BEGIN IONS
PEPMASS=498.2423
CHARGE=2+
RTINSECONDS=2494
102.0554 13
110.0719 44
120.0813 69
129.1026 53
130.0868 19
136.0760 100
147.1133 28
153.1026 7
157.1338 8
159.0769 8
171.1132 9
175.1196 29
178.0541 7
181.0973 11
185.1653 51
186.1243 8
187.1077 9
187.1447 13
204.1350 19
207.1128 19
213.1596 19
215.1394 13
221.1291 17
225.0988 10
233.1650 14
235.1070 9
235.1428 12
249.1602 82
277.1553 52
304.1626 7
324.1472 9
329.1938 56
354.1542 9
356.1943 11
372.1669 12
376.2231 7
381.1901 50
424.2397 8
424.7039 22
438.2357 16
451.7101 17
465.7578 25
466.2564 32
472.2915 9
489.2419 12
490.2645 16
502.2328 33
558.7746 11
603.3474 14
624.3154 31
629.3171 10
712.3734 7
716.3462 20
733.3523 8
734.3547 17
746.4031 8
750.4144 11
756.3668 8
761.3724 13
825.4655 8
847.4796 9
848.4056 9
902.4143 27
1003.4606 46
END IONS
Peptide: FSHWSFGK
Posterior probability: 99%
Modified residues: none
Explained intensity: 32%
Precursor neutral mass: 994.470 Da
Order not fixed by the main ion series: S5-F6
What each peak is:
147.1133 y1
204.1350 y2
438.2357 y4
624.3154 y5
761.3724 y6
381.1901 y6^2
848.4056 y7
424.7039 y7^2
235.1070 b2
372.1669 b3
129.1026 y1-18
130.0868 y1-17
186.1243 y2-18
187.1077 y2-17
354.1542 b3-18
207.1128 a2
110.0719 H immonium
120.0813 F immonium

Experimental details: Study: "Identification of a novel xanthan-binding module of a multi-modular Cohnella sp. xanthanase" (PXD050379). Source species: Cohnella sp. Sample details: strain: 56 VKM B-36720; genome: JAZDQE000000000; material: culture supernatant (secretome); extract: in-gel tryptic digest. Protein cleavage by trypsin. Acquisition: HCD on Q Exactive HF.